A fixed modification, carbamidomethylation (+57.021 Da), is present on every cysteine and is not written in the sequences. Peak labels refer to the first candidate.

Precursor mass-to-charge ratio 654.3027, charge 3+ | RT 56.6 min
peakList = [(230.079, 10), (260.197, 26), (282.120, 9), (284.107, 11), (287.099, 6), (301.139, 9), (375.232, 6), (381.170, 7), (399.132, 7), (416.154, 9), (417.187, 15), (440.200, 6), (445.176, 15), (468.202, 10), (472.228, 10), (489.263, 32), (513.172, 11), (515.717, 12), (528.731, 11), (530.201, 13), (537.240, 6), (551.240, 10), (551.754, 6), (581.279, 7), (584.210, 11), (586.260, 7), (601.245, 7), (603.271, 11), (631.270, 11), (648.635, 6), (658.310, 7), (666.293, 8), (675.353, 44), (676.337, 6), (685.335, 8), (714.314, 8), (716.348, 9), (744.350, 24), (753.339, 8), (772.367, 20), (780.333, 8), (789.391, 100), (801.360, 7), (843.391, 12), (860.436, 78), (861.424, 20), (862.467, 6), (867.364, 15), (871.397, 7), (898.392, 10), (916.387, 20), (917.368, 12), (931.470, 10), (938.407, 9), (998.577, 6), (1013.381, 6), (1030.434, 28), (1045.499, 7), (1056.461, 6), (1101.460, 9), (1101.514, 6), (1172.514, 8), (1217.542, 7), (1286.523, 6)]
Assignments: y(6) at 789.391 | y(7) at 860.436 | y(5) at 675.353 | y(4) at 489.263 | b(9) at 1030.434 | y(2) at 260.197 | b(6) at 744.350 | y(6)-NH3 at 772.367 | b(8) at 916.387 | b(4) at 445.176 | a(4) at 417.187 | internal NWND at 530.201 | y(7)-NH3 at 843.391 | b(9)++ at 515.717 | b(5) at 631.270 | b(10)++ at 551.240 | b(8)-H2O at 898.392 | y(8) at 931.470 | internal SGHW at 468.202 | internal DN at 230.079 | internal SGH at 282.120 | b(10) at 1101.460 | a(6) at 716.348 | internal WND at 416.154 | b(11) at 1172.514 | y(5)-NH3 at 658.310 | y(9) at 1045.499 | y(11) at 1217.542 | b(7) at 801.360 | internal GDN at 287.099 | prec-NH3+++ at 648.635
Peptide candidates:
* YSGHWLGDNAANWNDIK: firm
Elemental formula: C88H121N25O27
Monoisotopic mass: 1959.8864 Da
Precursor error: -0.1 ppm
Intensity explained: 68%
Bond coverage: 11 of 16
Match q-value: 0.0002
Precursor neutral mass: 1959.886 Da

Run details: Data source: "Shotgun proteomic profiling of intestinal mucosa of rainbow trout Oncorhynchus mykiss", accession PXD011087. Source organism: Oncorhynchus mykiss. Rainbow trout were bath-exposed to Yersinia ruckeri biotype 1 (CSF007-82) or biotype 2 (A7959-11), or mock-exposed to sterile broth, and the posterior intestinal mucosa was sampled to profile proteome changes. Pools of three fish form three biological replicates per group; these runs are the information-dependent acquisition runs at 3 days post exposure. The sample: material: posterior intestinal mucosa; treatment: Yersinia ruckeri biotype 2 (A7959-11) bath exposure; time: 3 days post exposure; extract: FASP tryptic digest. The digesting enzyme was trypsin. MS/MS acquired on TripleTOF 5600.